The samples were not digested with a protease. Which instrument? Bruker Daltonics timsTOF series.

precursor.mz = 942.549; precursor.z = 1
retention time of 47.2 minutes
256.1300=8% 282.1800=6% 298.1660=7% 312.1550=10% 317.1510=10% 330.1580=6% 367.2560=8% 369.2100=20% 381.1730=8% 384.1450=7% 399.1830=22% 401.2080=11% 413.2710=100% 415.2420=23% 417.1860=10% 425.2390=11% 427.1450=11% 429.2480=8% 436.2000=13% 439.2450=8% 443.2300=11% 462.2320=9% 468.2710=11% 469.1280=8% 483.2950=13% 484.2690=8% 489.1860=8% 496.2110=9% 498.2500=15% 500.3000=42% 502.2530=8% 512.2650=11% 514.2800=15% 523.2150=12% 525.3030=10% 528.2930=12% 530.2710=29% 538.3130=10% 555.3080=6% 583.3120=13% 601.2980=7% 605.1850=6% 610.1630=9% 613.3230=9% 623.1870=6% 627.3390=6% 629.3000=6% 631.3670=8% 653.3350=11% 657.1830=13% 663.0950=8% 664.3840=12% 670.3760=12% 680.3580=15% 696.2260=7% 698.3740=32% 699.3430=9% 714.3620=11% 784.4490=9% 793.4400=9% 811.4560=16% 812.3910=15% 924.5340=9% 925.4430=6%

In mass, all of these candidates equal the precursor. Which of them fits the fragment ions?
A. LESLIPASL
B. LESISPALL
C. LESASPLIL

B
Match counts for b and y ions: 3 for A, 7 for B and 4 for C.

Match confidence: 0.99
Fragment assignments: {"y4": 413.2710, "y5": 500.3000, "b3": 330.1580, "b4": 443.2300, "b5": 530.2710, "b6": 627.3390, "b7": 698.3740, "b8": 811.4560, "b4-H2O": 425.2390, "b5-H2O": 512.2650, "b7-H2O": 680.3580, "b8-H2O": 793.4400, "a7": 670.3760, "precursor-H2O": 924.5340, "internal-SPA": 256.1300, "internal-PAL": 282.1800, "internal-ISPA": 369.2100}